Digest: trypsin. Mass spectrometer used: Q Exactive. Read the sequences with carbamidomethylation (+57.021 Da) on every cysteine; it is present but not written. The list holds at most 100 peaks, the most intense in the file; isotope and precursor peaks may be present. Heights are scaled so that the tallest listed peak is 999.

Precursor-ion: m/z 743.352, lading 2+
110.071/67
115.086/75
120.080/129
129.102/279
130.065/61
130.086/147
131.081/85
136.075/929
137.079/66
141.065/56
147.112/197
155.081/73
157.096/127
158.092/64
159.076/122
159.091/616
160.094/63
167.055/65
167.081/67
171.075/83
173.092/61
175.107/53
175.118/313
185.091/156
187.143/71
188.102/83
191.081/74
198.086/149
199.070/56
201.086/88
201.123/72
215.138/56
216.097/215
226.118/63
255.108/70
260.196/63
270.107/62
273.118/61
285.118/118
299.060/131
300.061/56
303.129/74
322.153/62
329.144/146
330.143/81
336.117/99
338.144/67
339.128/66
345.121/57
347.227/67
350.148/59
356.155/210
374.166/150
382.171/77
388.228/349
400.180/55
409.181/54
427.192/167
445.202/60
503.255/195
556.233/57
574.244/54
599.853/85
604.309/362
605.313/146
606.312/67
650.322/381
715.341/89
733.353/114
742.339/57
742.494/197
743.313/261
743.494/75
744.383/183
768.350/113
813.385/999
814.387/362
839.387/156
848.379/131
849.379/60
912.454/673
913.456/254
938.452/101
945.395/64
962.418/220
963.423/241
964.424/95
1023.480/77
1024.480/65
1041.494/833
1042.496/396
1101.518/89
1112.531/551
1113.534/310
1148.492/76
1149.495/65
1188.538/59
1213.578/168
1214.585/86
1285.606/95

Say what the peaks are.
y1 +R (175.118), y3 +NV (388.228), y4 +D (503.255), y5 +F (650.322), y6 +Y (813.385), y7 +V (912.454), y8 +E (1041.494), y9 +A (1112.531), y10 +T (1213.578), b2 +AS (159.076), b3 +N (273.118), b4 +T (374.166), b5 +A (445.202), b6 +E (574.244), y1-NH3 (158.092), y8-H2O (1023.480), b2-H2O (141.065), b3-H2O (255.108), b4-H2O (356.155), b5-H2O (427.192), b6-H2O (556.233), a2 (131.081), internal TA-H2O (155.081), internal TA (173.092), internal NT-CO (188.102), internal NT-H2O (198.086), internal AE (201.086), internal NT (216.097), internal SNT-H2O (285.118), internal SNT (303.129), internal DNV (329.144), immonium F (120.080), immonium Y (136.075), immonium Y isotope (137.079), y6 isotope (814.387), y7 isotope (913.456), y8-H2O isotope (1024.480), y8 isotope (1042.496), y9 isotope (1113.534), y10 isotope (1214.585)

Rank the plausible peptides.
ASNTAEVYFDNVR - 0.99
Likely co-fragmented peptide: GDYWNDEPCSLK/2 at m/z 742.31, with y1 (147.112), y2 (260.196), b3 (336.117), y3 (347.227), y5 (604.309), y6 (733.353), y7 (848.379), y8 (962.418), y9 (1148.492)